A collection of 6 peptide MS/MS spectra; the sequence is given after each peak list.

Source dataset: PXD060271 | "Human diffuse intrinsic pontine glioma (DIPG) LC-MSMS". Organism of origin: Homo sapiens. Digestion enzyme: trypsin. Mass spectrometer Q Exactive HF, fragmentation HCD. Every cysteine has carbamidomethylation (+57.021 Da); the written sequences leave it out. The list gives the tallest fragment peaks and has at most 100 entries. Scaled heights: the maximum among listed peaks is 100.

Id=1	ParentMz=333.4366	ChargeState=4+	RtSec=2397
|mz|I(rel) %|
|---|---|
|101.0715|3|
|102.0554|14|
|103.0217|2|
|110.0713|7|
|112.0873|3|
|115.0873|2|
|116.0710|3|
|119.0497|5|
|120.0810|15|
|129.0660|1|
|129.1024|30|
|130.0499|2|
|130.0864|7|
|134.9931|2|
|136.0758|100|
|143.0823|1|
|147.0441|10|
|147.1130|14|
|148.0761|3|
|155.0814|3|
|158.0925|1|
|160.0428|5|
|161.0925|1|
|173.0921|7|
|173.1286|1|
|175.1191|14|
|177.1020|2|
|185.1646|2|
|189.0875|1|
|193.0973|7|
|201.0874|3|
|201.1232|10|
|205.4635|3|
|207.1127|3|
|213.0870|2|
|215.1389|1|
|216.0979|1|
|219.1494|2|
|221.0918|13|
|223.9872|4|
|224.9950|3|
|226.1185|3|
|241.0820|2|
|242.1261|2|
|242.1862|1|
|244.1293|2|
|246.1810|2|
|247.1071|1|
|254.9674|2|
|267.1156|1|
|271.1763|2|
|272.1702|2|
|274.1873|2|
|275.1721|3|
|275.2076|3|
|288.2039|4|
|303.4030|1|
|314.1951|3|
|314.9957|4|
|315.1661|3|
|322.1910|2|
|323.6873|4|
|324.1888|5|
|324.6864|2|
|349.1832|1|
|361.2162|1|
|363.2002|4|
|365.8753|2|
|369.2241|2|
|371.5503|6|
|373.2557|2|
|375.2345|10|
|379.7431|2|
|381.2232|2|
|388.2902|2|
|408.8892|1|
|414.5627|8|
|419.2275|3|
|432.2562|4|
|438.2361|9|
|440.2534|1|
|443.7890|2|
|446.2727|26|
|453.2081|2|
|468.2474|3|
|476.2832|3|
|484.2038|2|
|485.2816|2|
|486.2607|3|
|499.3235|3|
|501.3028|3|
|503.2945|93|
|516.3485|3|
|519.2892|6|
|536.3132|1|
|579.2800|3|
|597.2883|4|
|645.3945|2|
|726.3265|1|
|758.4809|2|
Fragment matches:
ion	m/z
y1	147.1130
y2	275.2076
y3	388.2902
y4	516.3485
y5	645.3945
y6	758.4809
y6^2	379.7431
y7^2	443.7890
y8^2	501.3028
b2	201.0874
y1-H2O	129.1024
y1-NH3	130.0864
y4-NH3	499.3235
y5-H2O^2	314.1951
a2	173.0921
Q immonium	101.0715
E immonium	102.0554
First choice: AEEDKLEQIKK (90%)

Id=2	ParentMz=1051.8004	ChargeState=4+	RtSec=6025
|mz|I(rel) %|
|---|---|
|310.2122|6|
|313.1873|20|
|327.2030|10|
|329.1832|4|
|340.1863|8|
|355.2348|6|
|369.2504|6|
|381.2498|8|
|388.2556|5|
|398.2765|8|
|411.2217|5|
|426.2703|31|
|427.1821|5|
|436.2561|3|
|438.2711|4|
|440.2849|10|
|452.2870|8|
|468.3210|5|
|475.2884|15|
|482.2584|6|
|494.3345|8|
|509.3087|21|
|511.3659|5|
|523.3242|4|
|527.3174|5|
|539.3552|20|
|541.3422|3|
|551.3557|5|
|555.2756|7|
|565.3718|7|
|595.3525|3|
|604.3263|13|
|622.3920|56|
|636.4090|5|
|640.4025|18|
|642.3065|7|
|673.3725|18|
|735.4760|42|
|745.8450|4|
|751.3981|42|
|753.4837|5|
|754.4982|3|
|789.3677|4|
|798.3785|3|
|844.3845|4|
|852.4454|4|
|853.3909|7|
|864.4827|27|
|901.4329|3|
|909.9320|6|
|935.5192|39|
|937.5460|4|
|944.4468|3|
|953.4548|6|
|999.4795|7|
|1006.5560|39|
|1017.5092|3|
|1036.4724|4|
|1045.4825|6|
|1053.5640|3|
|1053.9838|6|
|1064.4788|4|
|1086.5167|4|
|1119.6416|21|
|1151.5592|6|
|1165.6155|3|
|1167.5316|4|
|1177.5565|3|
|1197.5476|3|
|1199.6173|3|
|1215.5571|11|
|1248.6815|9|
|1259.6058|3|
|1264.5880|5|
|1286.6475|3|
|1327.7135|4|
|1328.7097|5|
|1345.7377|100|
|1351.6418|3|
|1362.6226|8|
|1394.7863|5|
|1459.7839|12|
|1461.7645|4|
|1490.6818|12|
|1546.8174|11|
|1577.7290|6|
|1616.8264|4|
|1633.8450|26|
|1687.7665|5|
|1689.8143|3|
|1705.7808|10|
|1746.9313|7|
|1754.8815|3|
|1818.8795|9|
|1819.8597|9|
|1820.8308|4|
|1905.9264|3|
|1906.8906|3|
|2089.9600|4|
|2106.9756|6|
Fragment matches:
ion	m/z
y3	388.2556
y4	475.2884
y5	604.3263
y6	751.3981
y7	864.4827
y8	935.5192
y9	1006.5560
y10	1119.6416
y11	1248.6815
y12	1345.7377
y12^2	673.3725
y13	1459.7839
y14	1546.8174
y15	1633.8450
y16	1746.9313
b4	313.1873
b5	426.2703
b6	539.3552
b7	640.4025
b8	753.4837
b14	1394.7863
y12-NH3	1328.7097
y15-NH3	1616.8264
b7-H2O	622.3920
b8-H2O	735.4760
a5	398.2765
int. AEK	329.1832
int. IPE	340.1863
int. VAAL	355.2348
int. AALL	369.2504
int. IPEA	411.2217
int. PEAE	427.1821
int. PELAA	482.2584
int. PEAEK	555.2756
int. PEAEKS	642.3065
First choice: AVAALLTIPEAEKSPLM[Oxidation]SEFQSQISSNPELAAIFESIQK (99%)

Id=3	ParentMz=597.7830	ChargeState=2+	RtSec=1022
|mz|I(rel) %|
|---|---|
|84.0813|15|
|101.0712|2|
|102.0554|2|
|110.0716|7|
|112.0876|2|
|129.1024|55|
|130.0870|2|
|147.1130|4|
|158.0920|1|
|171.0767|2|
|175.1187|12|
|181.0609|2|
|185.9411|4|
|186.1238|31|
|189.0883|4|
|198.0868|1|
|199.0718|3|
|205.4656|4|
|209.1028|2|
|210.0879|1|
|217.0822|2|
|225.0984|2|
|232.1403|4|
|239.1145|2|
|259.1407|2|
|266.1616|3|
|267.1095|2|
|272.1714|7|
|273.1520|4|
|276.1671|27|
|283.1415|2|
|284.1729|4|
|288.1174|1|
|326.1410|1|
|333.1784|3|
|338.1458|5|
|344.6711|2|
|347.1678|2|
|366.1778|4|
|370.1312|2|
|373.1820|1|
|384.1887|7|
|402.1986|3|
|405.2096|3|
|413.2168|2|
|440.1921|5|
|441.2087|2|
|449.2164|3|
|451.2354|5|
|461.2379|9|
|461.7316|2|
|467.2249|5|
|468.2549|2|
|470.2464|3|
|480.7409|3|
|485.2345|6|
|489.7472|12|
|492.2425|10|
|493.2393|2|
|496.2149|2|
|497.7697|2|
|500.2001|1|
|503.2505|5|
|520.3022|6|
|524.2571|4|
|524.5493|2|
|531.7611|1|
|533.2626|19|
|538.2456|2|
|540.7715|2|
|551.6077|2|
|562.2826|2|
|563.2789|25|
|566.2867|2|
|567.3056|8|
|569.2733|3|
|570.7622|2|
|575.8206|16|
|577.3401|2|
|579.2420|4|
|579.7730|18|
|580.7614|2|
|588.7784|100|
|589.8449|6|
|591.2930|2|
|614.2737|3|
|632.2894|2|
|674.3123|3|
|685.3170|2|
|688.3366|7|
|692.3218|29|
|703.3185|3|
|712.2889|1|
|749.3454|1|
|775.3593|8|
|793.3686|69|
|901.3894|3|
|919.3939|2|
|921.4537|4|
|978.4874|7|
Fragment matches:
ion	m/z
y1	175.1187
y2	276.1671
y3	405.2096
y4	492.2425
y5	563.2789
y6	692.3218
y7	793.3686
y8^2	461.2379
y9	978.4874
y9^2	489.7472
y10^2	533.2626
b2	217.0822
b4	402.1986
b5	503.2505
b6	632.2894
b9	919.3939
y1-NH3	158.0920
y2-NH3	259.1407
y6-H2O	674.3123
y7-H2O	775.3593
y9-H2O^2	480.7409
y10-H2O^2	524.2571
b2-H2O	199.0718
b4-H2O	384.1887
b5-H2O	485.2345
b6-H2O	614.2737
b7-H2O	685.3170
b9-H2O	901.3894
a1	102.0554
a2	189.0883
parent-H2O^2	588.7784
int. GK	186.1238
int. EAS	288.1174
K-NH3 immonium	84.0813
R-NH3 immonium	112.0876
First choice: ESGKTEASETR (99%)

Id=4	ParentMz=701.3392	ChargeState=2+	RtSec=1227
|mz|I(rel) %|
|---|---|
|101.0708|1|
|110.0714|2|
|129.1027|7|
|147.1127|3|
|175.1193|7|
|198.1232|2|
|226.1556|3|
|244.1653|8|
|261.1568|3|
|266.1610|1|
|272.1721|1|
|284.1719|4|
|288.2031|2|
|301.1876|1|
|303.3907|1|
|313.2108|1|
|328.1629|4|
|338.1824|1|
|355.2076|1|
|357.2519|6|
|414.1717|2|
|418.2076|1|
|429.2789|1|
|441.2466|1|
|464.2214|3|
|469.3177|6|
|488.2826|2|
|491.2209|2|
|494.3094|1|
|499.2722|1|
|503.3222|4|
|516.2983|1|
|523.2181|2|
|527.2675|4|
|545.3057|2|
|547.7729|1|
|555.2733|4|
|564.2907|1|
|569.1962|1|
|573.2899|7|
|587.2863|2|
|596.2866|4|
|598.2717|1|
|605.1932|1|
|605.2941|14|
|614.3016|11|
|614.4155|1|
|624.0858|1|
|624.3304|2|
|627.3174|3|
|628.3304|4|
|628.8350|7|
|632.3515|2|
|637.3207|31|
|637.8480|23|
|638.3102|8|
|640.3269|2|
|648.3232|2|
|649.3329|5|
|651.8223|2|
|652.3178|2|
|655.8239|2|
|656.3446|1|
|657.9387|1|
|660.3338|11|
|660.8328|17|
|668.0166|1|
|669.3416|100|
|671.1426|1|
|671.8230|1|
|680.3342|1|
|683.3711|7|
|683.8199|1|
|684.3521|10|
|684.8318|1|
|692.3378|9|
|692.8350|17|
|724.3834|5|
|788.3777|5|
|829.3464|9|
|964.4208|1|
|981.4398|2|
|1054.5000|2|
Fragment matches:
ion	m/z
y1	147.1127
y3	357.2519
y4	494.3094
y6	788.3777
b2	313.2108
b4	499.2722
b5	614.3016
b8^2	523.2181
y1-H2O	129.1027
y6-CH4SO	724.3834
b5-H2O	596.2866
parent-CH4SO^2	669.3416
parent-H2O^2	692.3378
parent-NH3^2	692.8350
H immonium	110.0714
First choice: RRGEDM[Oxidation]M[Oxidation]HPLK (90%)

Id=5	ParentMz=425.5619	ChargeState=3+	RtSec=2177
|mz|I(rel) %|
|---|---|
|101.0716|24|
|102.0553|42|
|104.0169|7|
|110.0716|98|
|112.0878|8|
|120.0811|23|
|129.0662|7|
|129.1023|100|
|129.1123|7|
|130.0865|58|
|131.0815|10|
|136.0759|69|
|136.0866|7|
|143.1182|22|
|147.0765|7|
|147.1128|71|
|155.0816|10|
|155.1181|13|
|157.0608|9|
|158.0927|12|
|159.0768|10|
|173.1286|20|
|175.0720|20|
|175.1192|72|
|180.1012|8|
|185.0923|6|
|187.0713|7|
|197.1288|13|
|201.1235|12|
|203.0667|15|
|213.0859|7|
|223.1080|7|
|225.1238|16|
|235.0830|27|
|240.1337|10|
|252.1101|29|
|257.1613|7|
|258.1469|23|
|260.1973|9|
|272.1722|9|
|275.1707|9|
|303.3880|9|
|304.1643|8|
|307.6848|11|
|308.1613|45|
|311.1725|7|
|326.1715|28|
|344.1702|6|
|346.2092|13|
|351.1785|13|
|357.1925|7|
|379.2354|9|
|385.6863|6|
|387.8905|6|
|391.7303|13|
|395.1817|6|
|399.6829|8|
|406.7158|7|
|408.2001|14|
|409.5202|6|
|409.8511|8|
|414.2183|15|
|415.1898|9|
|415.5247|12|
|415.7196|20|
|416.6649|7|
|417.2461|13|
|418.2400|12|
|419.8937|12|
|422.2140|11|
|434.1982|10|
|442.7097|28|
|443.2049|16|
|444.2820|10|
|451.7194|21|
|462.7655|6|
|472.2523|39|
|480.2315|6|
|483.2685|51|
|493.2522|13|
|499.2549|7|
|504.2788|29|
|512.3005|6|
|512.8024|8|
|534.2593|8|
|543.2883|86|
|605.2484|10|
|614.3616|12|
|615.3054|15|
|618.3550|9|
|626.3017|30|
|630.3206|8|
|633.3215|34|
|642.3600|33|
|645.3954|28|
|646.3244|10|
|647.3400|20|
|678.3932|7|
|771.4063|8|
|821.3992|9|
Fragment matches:
ion	m/z
y1	147.1128
y2	275.1707
y3	346.2092
y4	417.2461
y5	504.2788
y6	633.3215
b4	472.2523
b5	543.2883
b6	642.3600
b7	771.4063
y1-H2O	129.1023
y1-NH3	130.0865
y2-H2O	257.1613
y2-NH3	258.1469
y6-H2O	615.3054
y6-H2O^2	308.1613
a6	614.3616
Q immonium	101.0716
E immonium	102.0553
R-NH3 immonium	112.0878
R immonium	129.1123
First choice: LRSDAVESAAQK (99%)

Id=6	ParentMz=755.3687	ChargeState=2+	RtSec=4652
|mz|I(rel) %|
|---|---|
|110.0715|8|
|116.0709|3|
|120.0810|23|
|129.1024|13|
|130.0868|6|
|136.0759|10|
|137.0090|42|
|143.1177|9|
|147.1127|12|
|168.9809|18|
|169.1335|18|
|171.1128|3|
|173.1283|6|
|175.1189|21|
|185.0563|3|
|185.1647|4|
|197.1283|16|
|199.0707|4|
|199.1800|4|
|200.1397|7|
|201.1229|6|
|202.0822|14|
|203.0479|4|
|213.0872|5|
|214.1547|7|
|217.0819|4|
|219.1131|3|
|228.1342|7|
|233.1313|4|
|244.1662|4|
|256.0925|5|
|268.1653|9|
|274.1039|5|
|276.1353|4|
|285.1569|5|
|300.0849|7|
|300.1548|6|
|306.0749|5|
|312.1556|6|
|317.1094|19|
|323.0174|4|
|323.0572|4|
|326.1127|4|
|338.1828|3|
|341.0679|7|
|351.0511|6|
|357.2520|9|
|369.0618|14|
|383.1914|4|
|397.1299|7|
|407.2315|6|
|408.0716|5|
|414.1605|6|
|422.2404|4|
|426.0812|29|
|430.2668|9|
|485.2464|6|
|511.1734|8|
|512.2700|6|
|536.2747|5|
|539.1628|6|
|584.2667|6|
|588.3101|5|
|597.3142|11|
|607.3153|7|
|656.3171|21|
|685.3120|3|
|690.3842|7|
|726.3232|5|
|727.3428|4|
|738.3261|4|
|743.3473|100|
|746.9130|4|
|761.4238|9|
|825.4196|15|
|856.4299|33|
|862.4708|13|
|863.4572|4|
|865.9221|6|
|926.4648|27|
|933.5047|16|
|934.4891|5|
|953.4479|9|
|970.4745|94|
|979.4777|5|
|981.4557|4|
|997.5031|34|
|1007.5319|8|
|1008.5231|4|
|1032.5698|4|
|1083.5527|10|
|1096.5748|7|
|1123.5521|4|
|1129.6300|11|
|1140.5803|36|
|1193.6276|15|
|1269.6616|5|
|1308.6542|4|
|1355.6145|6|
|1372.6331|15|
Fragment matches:
ion	m/z
y1	147.1127
y3	407.2315
y4	536.2747
y5	607.3153
y7	825.4196
y8	926.4648
y9	997.5031
y10	1096.5748
y11	1193.6276
y11^2	597.3142
y12	1308.6542
b2	202.0822
b3	317.1094
b4	414.1605
b6	584.2667
b7	685.3120
y1-H2O	129.1024
y1-NH3	130.0868
y6-CH4SO	690.3842
y7-CH4SO	761.4238
y8-CH4SO	862.4708
y9-CH4SO	933.5047
y10-CH4SO	1032.5698
y11-CH4SO	1129.6300
y11-H2O^2	588.3101
b2-NH3	185.0563
b3-NH3	300.0849
int. PVA	268.1653
int. DPV	312.1556
int. DPVA	383.1914
F immonium	120.0810
First choice: SNDPVATAFAEM[Oxidation]LK (99%)